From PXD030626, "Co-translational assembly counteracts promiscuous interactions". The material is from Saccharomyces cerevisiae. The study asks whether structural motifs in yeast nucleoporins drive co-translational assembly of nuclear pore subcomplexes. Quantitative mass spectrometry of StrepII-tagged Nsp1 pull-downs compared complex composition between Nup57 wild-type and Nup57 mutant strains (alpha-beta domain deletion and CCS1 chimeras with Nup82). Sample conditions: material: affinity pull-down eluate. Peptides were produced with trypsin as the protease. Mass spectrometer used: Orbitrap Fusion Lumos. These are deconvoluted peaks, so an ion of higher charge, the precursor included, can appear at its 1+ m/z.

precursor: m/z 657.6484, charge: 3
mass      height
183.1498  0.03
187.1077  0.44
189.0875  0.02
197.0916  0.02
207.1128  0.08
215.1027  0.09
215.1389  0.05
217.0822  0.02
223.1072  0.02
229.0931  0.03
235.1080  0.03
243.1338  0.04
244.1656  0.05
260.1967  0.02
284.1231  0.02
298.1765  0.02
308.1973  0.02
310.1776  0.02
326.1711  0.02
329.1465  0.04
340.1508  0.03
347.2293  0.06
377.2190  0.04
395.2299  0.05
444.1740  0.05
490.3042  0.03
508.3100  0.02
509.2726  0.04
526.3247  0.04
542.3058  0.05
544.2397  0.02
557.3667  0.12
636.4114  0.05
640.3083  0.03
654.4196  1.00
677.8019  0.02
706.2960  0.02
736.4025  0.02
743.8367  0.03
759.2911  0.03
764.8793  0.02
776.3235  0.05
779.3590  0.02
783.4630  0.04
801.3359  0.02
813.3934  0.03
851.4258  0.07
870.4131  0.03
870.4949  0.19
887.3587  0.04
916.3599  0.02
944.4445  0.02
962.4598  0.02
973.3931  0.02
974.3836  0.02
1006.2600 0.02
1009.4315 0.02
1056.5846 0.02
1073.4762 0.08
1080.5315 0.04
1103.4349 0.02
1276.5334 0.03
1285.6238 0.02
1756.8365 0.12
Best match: DVNNDKDDGQSEPPLSIK (0.99)
Modifications: none | Monoisotopic mass: 1969.9229 Da | Mass error: +0.2 ppm | Protein match: tRNA (adenine(58)-N(1))-methyltransferase non-catalytic subunit TRM6 (GCD10, P41814) | Protein positions: 92-109 | Species: Saccharomyces cerevisiae | Precursor neutral mass: 1969.923 Da | Order taken from the database: D1-V2, D5-K6, P14-L15, I17-K18
Peak identities: a2+ at 187.1077, int(SE-CO) at 189.0875, b2-H2O+ at 197.0916, b2+ at 215.1027, int(SE) at 217.0822, int(NN) at 229.0931, y2+ at 260.1967, int(PLS) at 298.1765, int(PPL) at 308.1973, b3+ at 329.1465, y3+ at 347.2293, int(PPLS) at 395.2299, int(PPLSI) at 508.3100, y5+ at 557.3667, y6-H2O+ at 636.4114, y6+ at 654.4196, y14++ at 764.8793, y7+ at 783.4630, b7+ at 801.3359, y15-NH3++ at 813.3934, y16-NH3++ at 870.4131, y8+ at 870.4949, b8+ at 916.3599, b9+ at 973.3931, y12+ at 1285.6238, y16+ at 1756.8365